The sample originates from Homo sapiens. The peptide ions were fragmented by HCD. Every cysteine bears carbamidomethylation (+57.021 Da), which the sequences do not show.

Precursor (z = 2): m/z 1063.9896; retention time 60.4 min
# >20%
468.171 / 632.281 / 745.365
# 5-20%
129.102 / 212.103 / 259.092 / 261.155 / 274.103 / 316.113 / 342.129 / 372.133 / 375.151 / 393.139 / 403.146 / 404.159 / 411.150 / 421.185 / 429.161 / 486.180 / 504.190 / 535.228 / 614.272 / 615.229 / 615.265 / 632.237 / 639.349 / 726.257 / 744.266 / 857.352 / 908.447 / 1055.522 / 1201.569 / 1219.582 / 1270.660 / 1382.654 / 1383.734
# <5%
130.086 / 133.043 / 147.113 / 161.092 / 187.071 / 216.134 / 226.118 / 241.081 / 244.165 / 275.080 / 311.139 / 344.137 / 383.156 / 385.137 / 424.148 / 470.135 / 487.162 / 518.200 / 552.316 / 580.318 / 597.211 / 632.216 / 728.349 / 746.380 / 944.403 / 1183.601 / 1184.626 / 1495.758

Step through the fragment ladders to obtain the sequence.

The neutral mass is 2125.965 Da for the 2+ precursor at m/z 1063.9896.

Stepping through the y ions from the C-terminus, beginning from water plus a proton (19.018):
y1 147.113: +128.095 = K
y2 261.155: +114.042 = N
y3 421.185: +160.030 = C(+57.02)
y4 535.228: +114.043 = N
y5 632.281: +97.053 = P
y6 745.365: +113.084 = L/I
y ion 1183.601: +438.236 = a stretch of undetermined residues
End of the y ladder to MH+: 943.37 = a stretch of undetermined residues

The b ladder begins at 1.007 (a proton) and is read from the N-terminus:
b ion 241.081: +240.074 = a stretch of undetermined residues
b ion 342.129: +101.048 = T
b ion 429.161: +87.032 = S
b ion 486.180: +57.019 = G
b ion 615.229: +129.049 = E
b ion 744.266: +129.037 = E
b ion 857.352: +113.086 = L/I

Joining the ladders at b 857.352 and y 1183.601: 87.03 = S

That gives [gap 240.074]TSGEELS[gap 438.236]LPNCNK; these steps do not settle the rest. I and L are not distinguished.

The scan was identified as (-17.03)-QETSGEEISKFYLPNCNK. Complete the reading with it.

(-17.03)-QE accounts for the 240.074 gap (calc. 240.075).
KFY accounts for the 438.236 gap (calc. 438.227).
Whole peptide: calculated 2125.963 Da, measured 2125.965.

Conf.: 99%
Assigned peaks:
| m/z | ion |
|---|---|
| 147.113 | y1 |
| 261.155 | y2 |
| 421.185 | y3 |
| 535.228 | y4 |
| 632.281 | y5 |
| 745.365 | y6 |
| 1183.601 | y9 |
| 241.081 | b2 |
| 342.129 | b3 |
| 429.161 | b4 |
| 486.180 | b5 |
| 615.229 | b6 |
| 744.266 | b7 |
| 857.352 | b8 |
| 129.102 | y1-H2O |
| 130.086 | y1-NH3 |
| 404.159 | y3-NH3 |
| 518.200 | y4-NH3 |
| 411.150 | b4-H2O |
| 468.171 | b5-H2O |
| 597.211 | b6-H2O |
| 726.257 | b7-H2O |
| 187.071 | internal-GE |
| 212.103 | internal-PN |
| 216.134 | internal-SK |
| 259.092 | internal-EE |
| 274.103 | internal-SGE |
| 275.080 | internal-NC |
| 311.139 | internal-FY |
| 316.113 | internal-GEE |
| 372.133 | internal-PNC |
| 375.151 | internal-ETSG |
| 403.146 | internal-SGEE |
| 552.316 | internal-KFYL |
| 133.043 | imm. C(cam) |